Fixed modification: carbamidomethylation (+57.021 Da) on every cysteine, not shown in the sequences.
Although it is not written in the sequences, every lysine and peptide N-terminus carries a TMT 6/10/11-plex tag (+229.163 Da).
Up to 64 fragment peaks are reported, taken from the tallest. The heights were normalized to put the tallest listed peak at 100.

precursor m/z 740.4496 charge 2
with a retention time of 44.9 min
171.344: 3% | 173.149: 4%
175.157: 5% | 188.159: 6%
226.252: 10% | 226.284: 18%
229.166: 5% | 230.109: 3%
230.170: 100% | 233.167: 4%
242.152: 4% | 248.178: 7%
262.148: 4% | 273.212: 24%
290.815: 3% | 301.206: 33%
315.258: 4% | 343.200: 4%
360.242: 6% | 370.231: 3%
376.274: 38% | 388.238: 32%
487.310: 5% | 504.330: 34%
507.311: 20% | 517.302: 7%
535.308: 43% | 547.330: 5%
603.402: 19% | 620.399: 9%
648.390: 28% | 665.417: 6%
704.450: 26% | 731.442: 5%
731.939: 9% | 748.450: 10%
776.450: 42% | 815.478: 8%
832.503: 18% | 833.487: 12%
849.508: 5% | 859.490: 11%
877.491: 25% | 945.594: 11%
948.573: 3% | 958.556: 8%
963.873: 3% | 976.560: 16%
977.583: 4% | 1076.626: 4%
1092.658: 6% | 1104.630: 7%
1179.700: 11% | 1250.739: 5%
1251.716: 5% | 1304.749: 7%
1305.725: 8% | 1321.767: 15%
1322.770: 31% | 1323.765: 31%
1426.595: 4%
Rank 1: ASFLQTVQK (firm)
Mods: only the fixed ones | Backbone bonds with an ion: 8 of 8 | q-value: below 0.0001 | Order taken from the database: none
Peak identities: {"intact tag": 230.170, "b3": 535.308, "b5": 776.450, "y1": 376.274, "y2": 504.330, "b1": 301.206, "b2": 388.238, "b4": 648.390, "y4": 704.450, "b6": 877.491, "a1": 273.212, "a3": 507.311, "y3": 603.402, "y5": 832.503, "b7": 976.560, "y8": 1179.700, "y6": 945.594, "b6-H2O": 859.490, "a5": 748.450, "a4": 620.399, "parent-NH3++": 731.939, "y5-NH3": 815.478, "b7-H2O": 958.556, "b3-H2O": 517.302, "b8": 1104.630, "a2": 360.242, "y7": 1092.658, "y2-NH3": 487.310, "parent-H2O++": 731.442, "int(LQ)": 242.152, "int(LQT)": 343.200, "a8": 1076.626, "a7": 948.573, "b2-H2O": 370.231}

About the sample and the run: The sample under study is from Homo sapiens. The peptides result from digestion with trypsin. Tandem mass spectra were obtained on Orbitrap Fusion by means of HCD fragmentation.